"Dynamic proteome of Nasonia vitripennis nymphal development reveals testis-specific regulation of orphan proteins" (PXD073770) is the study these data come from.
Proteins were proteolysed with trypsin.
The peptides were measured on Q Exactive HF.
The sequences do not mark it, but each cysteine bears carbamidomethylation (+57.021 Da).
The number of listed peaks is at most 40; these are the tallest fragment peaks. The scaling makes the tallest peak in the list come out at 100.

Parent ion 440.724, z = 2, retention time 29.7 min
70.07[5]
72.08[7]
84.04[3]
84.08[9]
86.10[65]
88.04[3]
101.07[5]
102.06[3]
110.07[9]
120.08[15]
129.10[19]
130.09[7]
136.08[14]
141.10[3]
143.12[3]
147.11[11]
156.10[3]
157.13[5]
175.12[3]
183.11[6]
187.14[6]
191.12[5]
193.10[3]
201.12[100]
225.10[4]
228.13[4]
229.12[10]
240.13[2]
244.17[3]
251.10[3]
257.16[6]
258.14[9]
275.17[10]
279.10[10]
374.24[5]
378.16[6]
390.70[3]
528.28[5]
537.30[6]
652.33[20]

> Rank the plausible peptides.
DIDYVQK (confidence 99%)

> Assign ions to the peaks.
| m/z | ion |
|---|---|
| 72.08 | immonium V |
| 84.04 | immonium Q-NH3 |
| 84.08 | immonium K-NH3 |
| 86.10 | immonium L/I |
| 88.04 | a1 |
| 101.07 | immonium Q |
| 129.10 | y1-H2O |
| 130.09 | y1-NH3 |
| 136.08 | immonium Y |
| 147.11 | y1 |
| 201.12 | a2 |
| 228.13 | internal VQ |
| 229.12 | b2 |
| 251.10 | internal DY-CO |
| 257.16 | y2-H2O |
| 258.14 | y2-NH3 |
| 275.17 | y2 |
| 279.10 | internal DY |
| 374.24 | y3 |
| 378.16 | internal DYV |
| 537.30 | y4 |
| 652.33 | y5 |

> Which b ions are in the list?
b2.